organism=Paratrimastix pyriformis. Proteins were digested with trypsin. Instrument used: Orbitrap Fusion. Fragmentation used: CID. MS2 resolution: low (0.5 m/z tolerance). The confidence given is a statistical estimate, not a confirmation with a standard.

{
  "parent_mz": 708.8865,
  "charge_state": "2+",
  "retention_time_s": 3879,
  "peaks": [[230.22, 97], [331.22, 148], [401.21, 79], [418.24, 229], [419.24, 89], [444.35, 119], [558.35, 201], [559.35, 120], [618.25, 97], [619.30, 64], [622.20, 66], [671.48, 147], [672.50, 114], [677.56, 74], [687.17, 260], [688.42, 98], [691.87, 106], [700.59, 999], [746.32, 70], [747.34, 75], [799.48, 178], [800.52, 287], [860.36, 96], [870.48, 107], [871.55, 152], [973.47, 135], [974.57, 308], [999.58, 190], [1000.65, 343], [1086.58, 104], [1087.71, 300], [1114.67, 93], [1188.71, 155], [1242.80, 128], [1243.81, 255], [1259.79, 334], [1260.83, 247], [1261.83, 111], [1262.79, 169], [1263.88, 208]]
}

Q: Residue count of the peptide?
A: Residues: 10.

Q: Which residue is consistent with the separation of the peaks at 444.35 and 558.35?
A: Gap of 114.00 observed, consistent with residue mass 114.04 for asparagine (N).

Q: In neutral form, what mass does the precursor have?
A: 1415.758 Da, the result of (m/z minus 1.00728) times 2.

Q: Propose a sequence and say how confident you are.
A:
1) (tmt)-TINLQAENER [99%]

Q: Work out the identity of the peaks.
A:
- y3+, 418.24
- y5+, 618.25
- y6+, 746.32
- y8+, 973.47
- y9+, 1086.58
- b1+, 331.22
- b2+, 444.35
- b3+, 558.35
- b4+, 671.48
- b5+, 799.48
- b6+, 870.48
- b7+, 999.58
- b9+, 1242.80
- y3-NH3+, 401.21
- y3+ 13C, 419.24